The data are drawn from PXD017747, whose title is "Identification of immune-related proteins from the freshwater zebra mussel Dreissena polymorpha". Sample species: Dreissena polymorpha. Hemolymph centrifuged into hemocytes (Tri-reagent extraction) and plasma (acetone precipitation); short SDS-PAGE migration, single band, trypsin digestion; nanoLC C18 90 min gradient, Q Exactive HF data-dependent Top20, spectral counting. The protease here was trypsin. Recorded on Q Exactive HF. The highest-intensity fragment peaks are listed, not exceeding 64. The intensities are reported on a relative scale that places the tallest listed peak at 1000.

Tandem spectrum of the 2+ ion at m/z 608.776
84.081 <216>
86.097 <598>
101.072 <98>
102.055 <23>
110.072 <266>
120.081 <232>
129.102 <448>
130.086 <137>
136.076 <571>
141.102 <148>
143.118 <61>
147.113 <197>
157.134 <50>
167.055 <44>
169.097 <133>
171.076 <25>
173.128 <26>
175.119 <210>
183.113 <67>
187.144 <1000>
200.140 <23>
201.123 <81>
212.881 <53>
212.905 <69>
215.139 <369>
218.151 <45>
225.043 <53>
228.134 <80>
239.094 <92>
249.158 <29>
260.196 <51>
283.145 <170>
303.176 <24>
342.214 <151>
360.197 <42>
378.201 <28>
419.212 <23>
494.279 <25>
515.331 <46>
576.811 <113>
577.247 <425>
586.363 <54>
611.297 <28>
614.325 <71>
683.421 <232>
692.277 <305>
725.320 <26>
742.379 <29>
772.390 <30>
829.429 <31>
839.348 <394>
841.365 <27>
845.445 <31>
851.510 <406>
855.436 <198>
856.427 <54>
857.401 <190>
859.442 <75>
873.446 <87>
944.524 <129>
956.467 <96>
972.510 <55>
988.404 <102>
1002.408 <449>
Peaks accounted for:
m/z 175.119: y1
m/z 303.176: y2
m/z 360.197: y3
m/z 577.247: y5
m/z 692.277: y6
m/z 839.348: y7
m/z 1002.408: y8
m/z 215.139: b2
m/z 378.201: b3
m/z 187.144: a2
m/z 86.097: L/I immonium
m/z 101.072: Q immonium
m/z 120.081: F immonium
m/z 136.076: Y immonium
Peptide candidates:
* TLYFN[Deamidated]GC[Carbamidomethyl]GQR (near certain)
Modifications: deamidation on N5 and carbamidomethylation on C7 | Molecular formula: C52H77N15O17S | Cleavages seen: 7 of 9 | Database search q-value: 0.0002 | Order not fixed by the main ion series: T1-L2, G6-C7